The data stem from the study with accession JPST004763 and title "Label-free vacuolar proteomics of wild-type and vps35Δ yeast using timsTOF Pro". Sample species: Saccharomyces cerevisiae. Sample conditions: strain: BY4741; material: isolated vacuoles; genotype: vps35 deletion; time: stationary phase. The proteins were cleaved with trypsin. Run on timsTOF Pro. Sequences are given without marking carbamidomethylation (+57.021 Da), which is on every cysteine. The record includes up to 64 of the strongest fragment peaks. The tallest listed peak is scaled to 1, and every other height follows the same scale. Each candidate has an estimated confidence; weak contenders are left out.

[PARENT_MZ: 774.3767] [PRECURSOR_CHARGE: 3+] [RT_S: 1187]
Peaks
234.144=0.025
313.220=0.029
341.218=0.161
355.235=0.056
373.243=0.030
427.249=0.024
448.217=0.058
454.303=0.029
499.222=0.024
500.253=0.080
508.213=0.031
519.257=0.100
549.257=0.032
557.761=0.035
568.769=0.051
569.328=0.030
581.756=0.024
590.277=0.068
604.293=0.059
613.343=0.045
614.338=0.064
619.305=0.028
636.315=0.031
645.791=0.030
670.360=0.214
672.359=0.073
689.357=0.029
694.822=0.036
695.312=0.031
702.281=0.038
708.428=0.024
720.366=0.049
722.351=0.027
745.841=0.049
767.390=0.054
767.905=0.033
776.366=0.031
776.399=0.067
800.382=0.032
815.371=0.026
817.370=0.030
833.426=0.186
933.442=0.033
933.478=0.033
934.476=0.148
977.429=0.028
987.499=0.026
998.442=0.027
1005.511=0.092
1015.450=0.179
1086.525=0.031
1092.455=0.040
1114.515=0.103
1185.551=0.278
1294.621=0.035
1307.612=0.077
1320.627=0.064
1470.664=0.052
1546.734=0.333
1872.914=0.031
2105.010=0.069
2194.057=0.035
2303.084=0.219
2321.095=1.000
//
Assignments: 500.253 (y4), 613.343 (y5 +L), 670.360 (y6 +G), 833.426 (y7 +Y), 934.476 (y8 +T), 1005.511 (y9 +A), 568.769 (y10²⁺ +M), 604.293 (y11²⁺ +A), 2105.010 (y19), 702.281 (b6), 815.371 (b7 +L), 1015.450 (b9 +AE), 1114.515 (b10 +V), 557.761 (b10²⁺), 1185.551 (b11 +A), 987.499 (y9-H2O), 499.222 (b9-H2O²⁺), 549.257 (b10-NH3²⁺), 1470.664 (b14-H2O), 817.370 (b15-H2O²⁺), 1086.525 (a10), 2321.095 (prec)
Ranked matches:
1) ESYANHLAEVAMATYGLSHTR | good, 90%
Modifications: none
Formula: C100H153N29O33S
Calculated mass: 2320.0906 Da
Matched intensity: 55%
Protein match: Pleiotropic ABC efflux transporter of multiple drugs (PDR5, P33302)
Residues: 277-297
Protein's organism: Saccharomyces cerevisiae
Observed mass: 2320.108 Da
Order not shown by the fragments: E1-S2, Y3-H6, A8-E9, S18-R21
Apparently also in the isolation window: NLILDCEAVAWDK [z=2] - 341.218 (b3), 448.217 (y3), 454.303 (b4), 519.257 (y4), 569.328 (b5), 689.357 (y6)